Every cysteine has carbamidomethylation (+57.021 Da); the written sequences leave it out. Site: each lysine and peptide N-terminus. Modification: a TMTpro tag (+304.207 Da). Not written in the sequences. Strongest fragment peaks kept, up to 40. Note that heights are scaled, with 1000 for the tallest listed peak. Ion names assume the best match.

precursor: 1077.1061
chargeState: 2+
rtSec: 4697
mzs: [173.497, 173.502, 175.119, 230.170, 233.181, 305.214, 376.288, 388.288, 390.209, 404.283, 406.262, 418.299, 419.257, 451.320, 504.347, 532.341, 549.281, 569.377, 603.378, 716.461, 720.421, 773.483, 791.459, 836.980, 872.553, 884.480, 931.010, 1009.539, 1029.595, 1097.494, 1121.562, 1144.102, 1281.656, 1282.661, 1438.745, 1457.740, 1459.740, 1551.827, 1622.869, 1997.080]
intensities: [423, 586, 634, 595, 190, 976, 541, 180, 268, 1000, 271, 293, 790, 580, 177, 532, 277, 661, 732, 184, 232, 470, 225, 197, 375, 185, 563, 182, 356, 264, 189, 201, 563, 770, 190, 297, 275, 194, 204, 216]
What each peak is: y1 175.119, y5 569.377, y8 884.480, y11 1281.656, b1 419.257, b2 532.341, b3 603.378, b4 716.461, b5 773.483, b6 872.553, a2 504.347, cleaved tag 305.214, y11 M+1 1282.661
Candidate: NLALGVPYHGEEPLALR - secure, 99%
PTMs: only the fixed ones
Formula: C92[13C]7H158N24[15N]2O27
Error: +0.5 ppm
Share of listed intensity explained: 44%
Cleavages seen: 9 of 16
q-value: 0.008
Measured neutral mass: 2152.198 Da

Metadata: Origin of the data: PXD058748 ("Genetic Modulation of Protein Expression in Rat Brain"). Sample source (organism): Rattus norvegicus. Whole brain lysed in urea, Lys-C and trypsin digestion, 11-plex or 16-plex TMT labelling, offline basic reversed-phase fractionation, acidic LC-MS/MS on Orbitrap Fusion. Recorded for this sample: material: whole brain. The protease here was trypsin. MS instrument: Orbitrap Fusion | fragmentation: HCD.